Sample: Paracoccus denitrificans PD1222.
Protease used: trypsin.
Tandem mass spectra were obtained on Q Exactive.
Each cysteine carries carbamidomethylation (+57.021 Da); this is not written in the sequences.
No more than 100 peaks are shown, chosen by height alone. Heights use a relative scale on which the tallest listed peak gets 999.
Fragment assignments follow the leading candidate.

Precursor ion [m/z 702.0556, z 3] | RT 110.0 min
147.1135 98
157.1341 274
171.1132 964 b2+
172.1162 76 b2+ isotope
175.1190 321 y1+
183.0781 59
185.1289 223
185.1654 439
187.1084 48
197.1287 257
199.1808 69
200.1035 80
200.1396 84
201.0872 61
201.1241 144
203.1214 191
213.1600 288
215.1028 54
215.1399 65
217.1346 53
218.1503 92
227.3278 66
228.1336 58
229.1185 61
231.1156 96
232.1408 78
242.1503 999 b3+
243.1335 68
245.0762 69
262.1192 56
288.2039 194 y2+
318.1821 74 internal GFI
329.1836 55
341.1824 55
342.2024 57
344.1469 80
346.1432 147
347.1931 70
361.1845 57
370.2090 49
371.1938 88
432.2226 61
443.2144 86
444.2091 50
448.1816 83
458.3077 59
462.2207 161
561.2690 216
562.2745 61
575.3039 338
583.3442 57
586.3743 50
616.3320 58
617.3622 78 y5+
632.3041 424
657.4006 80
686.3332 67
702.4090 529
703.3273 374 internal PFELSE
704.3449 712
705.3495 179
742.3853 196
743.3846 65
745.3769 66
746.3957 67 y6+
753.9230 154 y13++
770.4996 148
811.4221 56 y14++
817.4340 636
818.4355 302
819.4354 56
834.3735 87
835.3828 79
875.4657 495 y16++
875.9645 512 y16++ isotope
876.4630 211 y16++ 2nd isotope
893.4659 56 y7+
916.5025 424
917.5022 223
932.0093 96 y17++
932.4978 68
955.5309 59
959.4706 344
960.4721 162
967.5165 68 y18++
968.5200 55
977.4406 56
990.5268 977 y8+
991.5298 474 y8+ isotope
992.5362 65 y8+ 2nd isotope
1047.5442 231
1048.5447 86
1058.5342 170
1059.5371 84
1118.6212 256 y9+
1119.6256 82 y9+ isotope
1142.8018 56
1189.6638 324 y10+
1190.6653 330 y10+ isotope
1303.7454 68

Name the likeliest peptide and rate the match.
{"GLALGADGFIAKPFELSELR": 0.99}
Another precursor seems to contribute: IVSTSQEVDVMVLEIDEAK (3+), giving 147.1135 y1+, 213.1600 b2+, 218.1503 y2+, 347.1931 y3+, 462.2207 y4+, 575.3039 y5+, 616.3320 b6+, 704.3449 y6+, 745.3769 b7+, 817.4340 y7+, 916.5025 y8+, 959.4706 b9+, 1047.5442 y9+, 1058.5342 b10+